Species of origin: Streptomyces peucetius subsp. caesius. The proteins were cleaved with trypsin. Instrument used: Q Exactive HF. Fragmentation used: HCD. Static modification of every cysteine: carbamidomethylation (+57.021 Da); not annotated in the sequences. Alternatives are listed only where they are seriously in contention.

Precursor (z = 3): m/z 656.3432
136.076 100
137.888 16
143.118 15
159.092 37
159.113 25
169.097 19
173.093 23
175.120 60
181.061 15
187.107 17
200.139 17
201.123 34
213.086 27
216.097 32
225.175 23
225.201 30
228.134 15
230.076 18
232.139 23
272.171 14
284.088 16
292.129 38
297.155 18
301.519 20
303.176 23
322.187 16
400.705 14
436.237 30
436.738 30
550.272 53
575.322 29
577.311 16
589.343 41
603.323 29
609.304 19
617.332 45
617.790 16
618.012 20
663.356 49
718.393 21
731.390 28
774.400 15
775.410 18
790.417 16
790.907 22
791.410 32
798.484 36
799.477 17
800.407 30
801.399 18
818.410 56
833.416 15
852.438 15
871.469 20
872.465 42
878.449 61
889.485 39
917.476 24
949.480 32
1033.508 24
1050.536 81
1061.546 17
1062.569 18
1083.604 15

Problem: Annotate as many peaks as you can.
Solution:
* 175.120 = y1 +R
* 322.187 = y2 +F
* 436.237 = y3 +N
* 550.272 = y4 +N
* 663.356 = y5 +L
* 791.410 = y6 +Q
* 878.449 = y7 +S
* 949.480 = y8 +A
* 1050.536 = y9 +T
* 603.323 = b5
* 731.390 = b6 +Q
* 818.410 = b7 +S
* 917.476 = b8 +V
* 774.400 = y6-NH3
* 1033.508 = y9-NH3
* 800.407 = b7-H2O
* 801.399 = b7-NH3
* 400.705 = b7-H2O(2+)
* 790.417 = a7
* 889.485 = a8

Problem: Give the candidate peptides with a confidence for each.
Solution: FREGLQSVTASQLNNFR, 99%